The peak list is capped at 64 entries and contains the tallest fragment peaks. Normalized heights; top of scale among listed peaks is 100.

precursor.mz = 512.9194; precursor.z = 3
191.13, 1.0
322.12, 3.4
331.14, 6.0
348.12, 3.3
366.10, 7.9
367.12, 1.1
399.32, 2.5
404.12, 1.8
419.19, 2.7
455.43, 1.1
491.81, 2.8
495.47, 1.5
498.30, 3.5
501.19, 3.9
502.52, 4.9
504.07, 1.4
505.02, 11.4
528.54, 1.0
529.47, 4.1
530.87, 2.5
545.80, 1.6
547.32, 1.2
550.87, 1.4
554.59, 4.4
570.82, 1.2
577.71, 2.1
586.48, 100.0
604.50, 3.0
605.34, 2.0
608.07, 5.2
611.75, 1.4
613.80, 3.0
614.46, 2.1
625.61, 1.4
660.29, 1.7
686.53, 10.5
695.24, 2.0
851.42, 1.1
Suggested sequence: FW[+31.9898]NIFHLQPM[+15.9949]R
Match probability: 0.45
Close rivals: FW[+31.9898]NLFHLQPM[+15.9949]R (prob. 0.45)
The I/L forms fit the peaks equally well.
Measured neutral mass: 1535.736 Da
Identified fragments under the best match: 322.12 [y2], 419.19 [y3], 399.32 [y6 2+], 529.47 [y8 2+], 586.48 [y9 2+], 695.24 [y10 2+], 366.10 [b2], 686.53 [y10-H2O 2+], 348.12 [b2-H2O], 367.12 [b2 isotope]

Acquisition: Source species: Arabidopsis thaliana. Experimental condition: material: recombinant phototropin2 protein. Digested with trypsin. Peptides were fragmented with CID and the spectra were recorded on LTQ Orbitrap. The fragment scans are low resolution (about ±0.5 m/z).